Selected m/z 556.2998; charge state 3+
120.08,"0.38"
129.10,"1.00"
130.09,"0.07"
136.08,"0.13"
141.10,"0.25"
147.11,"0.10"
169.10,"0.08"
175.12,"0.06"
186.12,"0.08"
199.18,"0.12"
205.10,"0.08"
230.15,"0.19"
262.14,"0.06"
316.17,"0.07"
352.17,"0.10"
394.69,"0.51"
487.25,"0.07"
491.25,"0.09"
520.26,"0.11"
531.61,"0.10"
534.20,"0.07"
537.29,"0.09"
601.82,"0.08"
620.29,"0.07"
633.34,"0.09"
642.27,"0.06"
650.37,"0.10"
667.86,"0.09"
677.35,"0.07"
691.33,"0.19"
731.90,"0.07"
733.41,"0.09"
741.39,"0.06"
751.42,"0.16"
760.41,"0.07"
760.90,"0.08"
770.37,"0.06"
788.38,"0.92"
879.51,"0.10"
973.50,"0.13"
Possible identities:
1. [+57.0215]-KFGFITKPAETQDK (0.55)
2. K[+57.0215]FGFITKPAETQDK (0.30)
Taxon: Saccharomyces cerevisiae
Identified fragments, taking the likeliest candidate: 120.08 imm(F), 129.10 y1-H2O, 130.09 y1-NH3, 141.10 PA-CO internal, 147.11 y1, 169.10 PA internal, 186.12 b1, 205.10 FG internal, 230.15 TK internal, 262.14 y2, 316.17 b2-NH3, 352.17 FGF internal, 394.69 y7++, 491.25 y4, 520.26 b4-NH3, 537.29 b4, 620.29 y5, 633.34 b5-NH3, 642.27 PAETQD internal, 650.37 b5, 667.86 y12++, 691.33 y6, 733.41 b6-H2O, 741.39 y13++, 751.42 b6, 770.37 y7-H2O, 788.38 y7, 879.51 b7

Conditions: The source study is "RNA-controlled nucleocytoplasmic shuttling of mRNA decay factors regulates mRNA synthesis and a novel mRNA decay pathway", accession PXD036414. Organism(s): Saccharomyces cerevisiae. Sample details: treatment: anti-FLAG pull-down (bait Xrn1-FLAG); extract: SDS-PAGE in-gel tryptic digest. Cleaved with trypsin. The spectra come from Q Exactive, and fragmentation was by HCD.